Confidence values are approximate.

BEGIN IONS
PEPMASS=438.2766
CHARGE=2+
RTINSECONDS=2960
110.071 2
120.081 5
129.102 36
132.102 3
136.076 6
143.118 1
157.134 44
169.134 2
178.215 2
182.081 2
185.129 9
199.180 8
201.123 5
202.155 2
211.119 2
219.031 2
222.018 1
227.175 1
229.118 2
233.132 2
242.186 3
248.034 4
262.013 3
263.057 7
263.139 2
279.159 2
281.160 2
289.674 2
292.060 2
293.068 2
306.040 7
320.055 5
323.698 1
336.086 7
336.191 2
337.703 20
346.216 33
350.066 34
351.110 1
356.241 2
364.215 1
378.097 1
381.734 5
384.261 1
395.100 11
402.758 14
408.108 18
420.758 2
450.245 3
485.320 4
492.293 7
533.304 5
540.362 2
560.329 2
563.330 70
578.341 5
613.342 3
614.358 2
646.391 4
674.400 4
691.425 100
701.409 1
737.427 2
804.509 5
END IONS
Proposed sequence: ALKARFGL [99%]
PTMs: none
Chemical formula: C41H70N12O9
Monoisotopic mass: 874.5389 Da
Error: -0.3 ppm
Intensity explained: 59%
Source protein: Protein PAXX (PAXX, Q9BUH6)
Residues the ladder does not order: F6-G7
Peaks accounted for: imm. F = 120.081, y1 = 132.102, a2 = 157.134, b2 = 185.129, internal-LK = 242.186, y3 = 336.191, y6-NH3++ = 337.703, y6++ = 346.216, internal-KAR = 356.241, b7-NH3++ = 364.215, b4 = 384.261, y7++ = 402.758, y4 = 492.293, b5 = 540.362, y5 = 563.330, y6-NH3 = 674.400, y6 = 691.425, y7 = 804.509

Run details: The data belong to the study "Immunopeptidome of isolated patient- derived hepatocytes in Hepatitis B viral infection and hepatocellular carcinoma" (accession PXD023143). In terms of species, the sample is from Homo sapiens. The sample: extract: HLA-I bound peptides (immunoprecipitation). Measurement was carried out with no protease digestion. Mass spectrometer Orbitrap Fusion Lumos, fragmentation HCD.